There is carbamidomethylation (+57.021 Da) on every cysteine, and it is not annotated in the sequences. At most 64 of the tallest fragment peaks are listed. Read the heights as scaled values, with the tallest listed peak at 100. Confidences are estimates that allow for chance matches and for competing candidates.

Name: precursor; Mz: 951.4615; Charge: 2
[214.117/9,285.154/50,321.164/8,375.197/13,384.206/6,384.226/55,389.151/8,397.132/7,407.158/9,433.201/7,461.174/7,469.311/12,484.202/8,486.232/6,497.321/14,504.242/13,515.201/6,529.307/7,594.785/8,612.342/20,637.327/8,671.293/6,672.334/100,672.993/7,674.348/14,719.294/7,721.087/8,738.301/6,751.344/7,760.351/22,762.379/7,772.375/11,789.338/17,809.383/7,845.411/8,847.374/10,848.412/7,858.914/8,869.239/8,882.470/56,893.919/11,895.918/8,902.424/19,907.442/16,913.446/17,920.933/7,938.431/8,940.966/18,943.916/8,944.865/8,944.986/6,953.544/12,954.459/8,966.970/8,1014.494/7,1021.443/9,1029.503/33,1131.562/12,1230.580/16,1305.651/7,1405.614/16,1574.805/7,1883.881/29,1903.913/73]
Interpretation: NVAVIDCTM[Oxidation]PLPAEEAR
Probability correct: 99%
Close rivals: none
Calculated monoisotopic mass: 1900.9023 Da
Precursor error: +3.2 ppm
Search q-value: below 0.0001
Neutral mass: 1900.908 Da
Order not fixed by the main ion series: N1-V2, P10-L11, P12-A13, E15-R17
Fragment assignments: 375.197 -> y3, 504.242 -> y4, 672.334 -> y6, 882.470 -> y8, 1029.503 -> y9, 1405.614 -> y12, 809.383 -> y14 2+, 214.117 -> b2, 285.154 -> b3, 384.226 -> b4, 612.342 -> b6, 772.375 -> b7, 1230.580 -> b11, 486.232 -> y4-H2O, 751.344 -> y13-NH3 2+, 389.151 -> internal-IDC

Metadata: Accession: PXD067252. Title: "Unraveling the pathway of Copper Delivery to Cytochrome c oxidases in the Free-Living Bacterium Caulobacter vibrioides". Origin (species): Caulobacter vibrioides NA1000. Recorded for this sample: strain: NA1000; material: whole cells. Protein digestion was performed with trypsin. Tandem mass spectra were obtained on timsTOF Pro.